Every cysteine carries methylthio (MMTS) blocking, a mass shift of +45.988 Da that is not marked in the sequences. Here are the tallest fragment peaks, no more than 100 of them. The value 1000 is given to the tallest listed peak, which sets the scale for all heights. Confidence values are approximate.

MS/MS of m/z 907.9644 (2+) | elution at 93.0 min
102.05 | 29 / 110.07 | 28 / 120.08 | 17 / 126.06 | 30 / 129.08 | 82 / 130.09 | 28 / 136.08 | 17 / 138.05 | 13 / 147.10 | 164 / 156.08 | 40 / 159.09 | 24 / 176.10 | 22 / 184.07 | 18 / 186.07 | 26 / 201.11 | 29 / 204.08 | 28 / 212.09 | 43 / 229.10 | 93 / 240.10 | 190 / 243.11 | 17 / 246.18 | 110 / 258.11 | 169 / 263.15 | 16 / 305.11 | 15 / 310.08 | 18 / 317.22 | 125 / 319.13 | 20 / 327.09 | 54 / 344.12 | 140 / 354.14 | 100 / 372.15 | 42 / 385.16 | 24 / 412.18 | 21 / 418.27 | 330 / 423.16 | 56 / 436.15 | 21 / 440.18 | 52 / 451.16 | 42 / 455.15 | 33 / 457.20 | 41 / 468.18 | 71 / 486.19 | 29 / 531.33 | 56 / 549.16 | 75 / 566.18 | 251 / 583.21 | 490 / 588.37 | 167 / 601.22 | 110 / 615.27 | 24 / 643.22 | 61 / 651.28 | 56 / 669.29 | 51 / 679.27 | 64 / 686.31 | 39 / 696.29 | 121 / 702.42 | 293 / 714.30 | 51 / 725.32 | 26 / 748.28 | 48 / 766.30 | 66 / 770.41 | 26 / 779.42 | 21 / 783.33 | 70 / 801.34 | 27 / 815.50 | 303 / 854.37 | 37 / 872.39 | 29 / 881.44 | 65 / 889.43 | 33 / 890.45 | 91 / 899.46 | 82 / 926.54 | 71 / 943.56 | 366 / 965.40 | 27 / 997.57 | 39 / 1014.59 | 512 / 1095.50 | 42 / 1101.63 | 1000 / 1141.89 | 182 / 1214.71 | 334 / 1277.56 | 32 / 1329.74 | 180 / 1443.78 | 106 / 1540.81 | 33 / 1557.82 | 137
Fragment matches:
102.05 a1
130.09 y1-NH3
240.10 b2-H2O
246.18 y2
258.11 b2
317.22 y3
344.12 internal NND
354.14 b3-H2O
372.15 b3
418.27 y4
468.18 b4-H2O
486.19 b4
583.21 b5-H2O
588.37 y6
601.22 b5
686.31 a6
696.29 b6-H2O
702.42 y7
714.30 b6
770.41 y15-H2O++
779.42 y15++
783.33 b7-H2O
801.34 b7
815.50 y8
854.37 b8-H2O
899.46 prec-NH3++
926.54 y9-NH3
943.56 y9
997.57 y10-NH3
1014.59 y10
1095.50 b10-H2O
1101.63 y11
1214.71 y12
1329.74 y13
1443.78 y14
1540.81 y15-NH3
1557.82 y15
Assignment: EQNNDLSAQLNGITAVK (confidence 99%)
Modifications: none
Elemental formula: C75H127N23O29
Calculated monoisotopic mass: 1813.9170 Da
Mass error: -1.5 ppm
Backbone bonds with an ion: 13 of 16
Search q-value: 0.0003
From protein: Myosin-3 (HPBE_LOCUS11362, A0A183FTG3)
Location: 1770-1786
Protein's organism: Heligmosomoides polygyrus
Observed mass: 1813.914 Da
Residues whose order the peaks leave open: E1-Q2, G12-I13, V16-K17

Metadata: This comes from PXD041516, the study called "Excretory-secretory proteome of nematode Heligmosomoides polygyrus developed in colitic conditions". Species sampled: Heligmosomoides polygyrus bakeri. Proteins were cut into peptides with trypsin. These spectra were measured on LTQ Orbitrap Elite.